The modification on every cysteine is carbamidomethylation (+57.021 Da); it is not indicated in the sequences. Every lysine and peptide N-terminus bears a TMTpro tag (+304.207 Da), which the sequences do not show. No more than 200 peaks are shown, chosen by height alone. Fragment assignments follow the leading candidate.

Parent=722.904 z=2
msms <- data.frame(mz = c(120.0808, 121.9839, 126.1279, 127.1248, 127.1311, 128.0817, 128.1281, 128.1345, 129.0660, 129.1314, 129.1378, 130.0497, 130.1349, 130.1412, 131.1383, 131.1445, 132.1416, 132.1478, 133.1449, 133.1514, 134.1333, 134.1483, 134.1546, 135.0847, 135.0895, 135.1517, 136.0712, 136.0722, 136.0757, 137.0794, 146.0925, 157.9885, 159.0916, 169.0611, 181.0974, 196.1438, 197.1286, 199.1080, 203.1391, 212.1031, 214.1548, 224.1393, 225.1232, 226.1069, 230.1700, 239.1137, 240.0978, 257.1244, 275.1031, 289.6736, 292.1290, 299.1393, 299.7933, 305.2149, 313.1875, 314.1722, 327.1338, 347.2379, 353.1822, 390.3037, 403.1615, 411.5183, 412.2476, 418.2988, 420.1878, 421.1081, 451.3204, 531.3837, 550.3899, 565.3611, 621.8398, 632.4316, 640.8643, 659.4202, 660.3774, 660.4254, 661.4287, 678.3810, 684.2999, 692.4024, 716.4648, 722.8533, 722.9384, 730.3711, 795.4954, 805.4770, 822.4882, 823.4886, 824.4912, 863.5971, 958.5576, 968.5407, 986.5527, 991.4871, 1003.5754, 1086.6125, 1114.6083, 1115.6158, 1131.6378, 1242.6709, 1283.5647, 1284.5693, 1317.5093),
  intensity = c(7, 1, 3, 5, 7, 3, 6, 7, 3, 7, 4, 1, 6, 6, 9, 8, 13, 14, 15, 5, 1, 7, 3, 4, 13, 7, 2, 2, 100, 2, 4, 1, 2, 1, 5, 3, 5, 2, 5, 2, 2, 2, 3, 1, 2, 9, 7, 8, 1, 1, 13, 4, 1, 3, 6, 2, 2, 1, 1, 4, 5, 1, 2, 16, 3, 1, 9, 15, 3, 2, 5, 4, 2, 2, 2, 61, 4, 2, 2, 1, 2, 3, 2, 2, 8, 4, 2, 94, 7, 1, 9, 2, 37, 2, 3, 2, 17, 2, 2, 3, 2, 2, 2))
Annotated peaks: y2 +LA at 203.1391, b1 +L at 418.2988, b2 +I at 531.3837, b3 +E at 660.4254, b4 +Y at 823.4886, b5 +Y at 986.5527, b6 +Q at 1114.6083, b7 +Q at 1242.6709, y3-H2O at 313.1875, y3-NH3 at 314.1722, b4-H2O at 805.4770, b5-H2O at 968.5407, a1 at 390.3037, a3 at 632.4316, a4 at 795.4954, a5 at 958.5576, a6 at 1086.6125, int(QQ) at 257.1244, int(YQ) at 292.1290, int(YY-CO) at 299.1393, int(YY) at 327.1338, int(YQQ) at 420.1878, imm. Y at 136.0757, cleaved tag at 305.2149, tag reporter at 126.1279, tag reporter at 127.1248, tag reporter at 127.1311, tag reporter at 128.1281, tag reporter at 128.1345, tag reporter at 129.1314, tag reporter at 129.1378, tag reporter at 130.1349, tag reporter at 130.1412, tag reporter at 131.1383, tag reporter at 131.1445, tag reporter at 132.1416, tag reporter at 132.1478, tag reporter at 133.1449, tag reporter at 133.1514, tag reporter at 134.1483, tag reporter at 134.1546, tag reporter at 135.1517, imm. Y+i at 137.0794, b3+i at 661.4287, b4+i at 824.4912, b6+i at 1115.6158
Shortlist: {"LIEYYQQLA": "high, 99%"}
Formula: C62[13C]7H106N12[15N]2O19; Calculated mass: 1443.7934 Da; Share of listed intensity explained: 78%; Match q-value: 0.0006; Protein match: Dynactin subunit 4 (Dctn4, Q8CBY8); Residues: 147-155; Measured neutral mass: 1443.793 Da; Order not shown by the fragments: L8-A9

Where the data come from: The sample material stems from Mus musculus. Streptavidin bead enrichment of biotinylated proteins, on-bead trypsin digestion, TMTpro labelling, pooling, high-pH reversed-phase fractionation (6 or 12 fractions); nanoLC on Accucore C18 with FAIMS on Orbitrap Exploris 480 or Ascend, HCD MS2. The sample: extract: streptavidin-enriched biotinylated proteins; fraction: fraction 6. enzyme=trypsin. The data were collected using HCD fragmentation.